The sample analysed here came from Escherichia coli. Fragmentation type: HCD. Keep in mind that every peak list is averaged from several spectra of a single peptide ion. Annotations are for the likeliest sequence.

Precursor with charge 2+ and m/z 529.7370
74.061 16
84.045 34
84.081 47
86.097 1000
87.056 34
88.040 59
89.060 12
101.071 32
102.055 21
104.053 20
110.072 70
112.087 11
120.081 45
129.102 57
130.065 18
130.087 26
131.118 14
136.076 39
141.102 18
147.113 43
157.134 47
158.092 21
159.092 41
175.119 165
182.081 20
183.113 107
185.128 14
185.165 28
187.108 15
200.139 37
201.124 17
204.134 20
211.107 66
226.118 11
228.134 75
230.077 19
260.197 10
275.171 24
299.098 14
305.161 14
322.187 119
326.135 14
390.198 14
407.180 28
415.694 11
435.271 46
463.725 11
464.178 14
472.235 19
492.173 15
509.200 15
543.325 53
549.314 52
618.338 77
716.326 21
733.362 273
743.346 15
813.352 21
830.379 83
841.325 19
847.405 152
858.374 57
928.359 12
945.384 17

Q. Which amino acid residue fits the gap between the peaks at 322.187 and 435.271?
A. The step is 113.084; leucine or isoleucine (L/I) has residue mass 113.084 and matches it.

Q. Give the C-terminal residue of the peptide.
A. R (arginine).

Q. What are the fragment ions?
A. imm L/I at 86.10 | imm N at 87.06 | imm D at 88.04 | imm R-NH3 at 112.09 | imm F at 120.08 | y1-NH3+ at 158.09 | y1+ at 175.12 | a2+ at 200.14 | b2-NH3+ at 211.11 | b2+ at 228.13 | int. ND at 230.08 | y2-NH3+ at 305.16 | y2+ at 322.19 | b3-NH3+ at 326.14 | y3+ at 435.27 | y4+ at 549.31 | y5-H3PO4+ at 618.34 | y6-H3PO4+ at 733.36 | y7-H3PO4+ at 847.41 | y7-NH3+ at 928.36 | y7+ at 945.38

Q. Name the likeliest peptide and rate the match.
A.
1. LNDS[Phospho]NLFR	very high, 99%

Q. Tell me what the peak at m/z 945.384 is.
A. The ion y7+ accounts for m/z 945.384: the last 7 residues (NDSNLFR), charge 1+.

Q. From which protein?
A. Succinate-semialdehyde dehydrogenase [NADP(+)] GabD (gabD, P25526), residues 3 to 10.